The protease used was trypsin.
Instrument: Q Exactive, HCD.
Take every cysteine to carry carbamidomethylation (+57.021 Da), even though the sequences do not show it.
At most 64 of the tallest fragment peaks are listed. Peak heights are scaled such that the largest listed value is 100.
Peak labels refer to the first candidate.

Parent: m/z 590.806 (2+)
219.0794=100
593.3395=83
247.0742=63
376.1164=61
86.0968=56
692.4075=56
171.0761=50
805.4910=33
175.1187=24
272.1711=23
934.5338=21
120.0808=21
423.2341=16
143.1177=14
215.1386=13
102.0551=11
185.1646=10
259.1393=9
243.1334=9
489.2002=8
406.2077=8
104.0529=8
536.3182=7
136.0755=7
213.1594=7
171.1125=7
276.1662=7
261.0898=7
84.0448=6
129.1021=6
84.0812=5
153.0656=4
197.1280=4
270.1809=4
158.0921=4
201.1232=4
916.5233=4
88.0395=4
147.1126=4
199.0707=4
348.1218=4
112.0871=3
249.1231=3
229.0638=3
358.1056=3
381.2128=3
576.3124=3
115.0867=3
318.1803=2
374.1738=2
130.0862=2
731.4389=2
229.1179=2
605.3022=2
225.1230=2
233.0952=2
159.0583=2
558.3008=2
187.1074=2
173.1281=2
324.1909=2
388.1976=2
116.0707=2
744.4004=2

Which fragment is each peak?
immonium E-H2O 84.0448 | immonium L/I 86.0968 | a(1) 88.0395 | immonium E 102.0551 | immonium M 104.0529 | immonium R-NH3 112.0871 | immonium F 120.0808 | int GI-CO 143.1177 | y(1)-NH3 158.0921 | int GI 171.1125 | y(1) 175.1187 | int LV-CO 185.1646 | int LV 213.1594 | int EL-CO 215.1386 | a(2) 219.0794 | int EL-H2O 225.1230 | b(2)-H2O 229.0638 | int ME-CO 233.0952 | int EL 243.1334 | b(2) 247.0742 | int FT 249.1231 | y(2)-NH3 259.1393 | int ME 261.0898 | int LVG 270.1809 | y(2) 276.1662 | int GIF 318.1803 | a(3) 348.1218 | b(3)-H2O 358.1056 | int MEL 374.1738 | b(3) 376.1164 | y(3)-NH3 406.2077 | y(3) 423.2341 | b(4) 489.2002 | y(4) 536.3182 | y(5)-NH3 576.3124 | y(5) 593.3395 | y(6) 692.4075 | y(7) 805.4910 | y(8)-H2O 916.5233 | y(8) 934.5338

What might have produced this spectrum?
DMELVGIFTR
Reliability: 0.99
Close rivals: nothing close